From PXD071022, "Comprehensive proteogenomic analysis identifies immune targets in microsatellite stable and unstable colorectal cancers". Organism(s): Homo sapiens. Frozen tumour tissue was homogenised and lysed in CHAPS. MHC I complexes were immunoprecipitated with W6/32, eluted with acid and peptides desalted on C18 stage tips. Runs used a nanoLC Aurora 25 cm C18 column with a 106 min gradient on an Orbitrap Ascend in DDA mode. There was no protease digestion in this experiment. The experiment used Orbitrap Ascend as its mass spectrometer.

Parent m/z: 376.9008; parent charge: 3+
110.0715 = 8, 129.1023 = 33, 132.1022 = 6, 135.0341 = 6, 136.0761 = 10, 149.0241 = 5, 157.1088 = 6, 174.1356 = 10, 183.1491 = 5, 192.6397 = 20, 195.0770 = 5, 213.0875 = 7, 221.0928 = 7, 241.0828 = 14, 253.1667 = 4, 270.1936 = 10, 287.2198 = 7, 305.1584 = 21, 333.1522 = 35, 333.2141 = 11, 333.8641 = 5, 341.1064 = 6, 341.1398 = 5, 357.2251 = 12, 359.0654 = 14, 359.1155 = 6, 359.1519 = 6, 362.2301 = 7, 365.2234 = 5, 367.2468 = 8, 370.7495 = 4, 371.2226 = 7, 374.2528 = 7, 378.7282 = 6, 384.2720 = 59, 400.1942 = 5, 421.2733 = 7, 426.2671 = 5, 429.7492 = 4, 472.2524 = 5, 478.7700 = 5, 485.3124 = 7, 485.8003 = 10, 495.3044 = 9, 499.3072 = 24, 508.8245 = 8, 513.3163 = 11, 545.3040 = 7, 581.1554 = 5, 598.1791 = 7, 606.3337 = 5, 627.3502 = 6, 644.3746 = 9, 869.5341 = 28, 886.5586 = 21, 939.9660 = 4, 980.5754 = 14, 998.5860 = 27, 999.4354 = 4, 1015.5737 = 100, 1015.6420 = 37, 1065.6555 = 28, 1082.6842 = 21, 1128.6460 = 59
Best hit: RLSKVREQL
Assignment confidence: 99%
Chemical formula: C48H89N17O14
Theoretical neutral mass: 1127.6775 Da
Precursor mass error: +2.7 ppm
Cleavages seen: 7 of 8
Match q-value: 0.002
Species: Homo sapiens
Observed mass: 1127.681 Da
Residues the ladder does not order: R1-L2
Explained peaks:
132.10,y(1)
253.17,b(2)-NH3
270.19,b(2)
357.23,b(3)
370.75,b(6)^2
371.22,p-NH3^3
426.27,b(7)-H2O^2
545.30,y(4)
627.35,y(5)-NH3
644.37,y(5)
869.53,b(7)
980.58,b(8)-NH3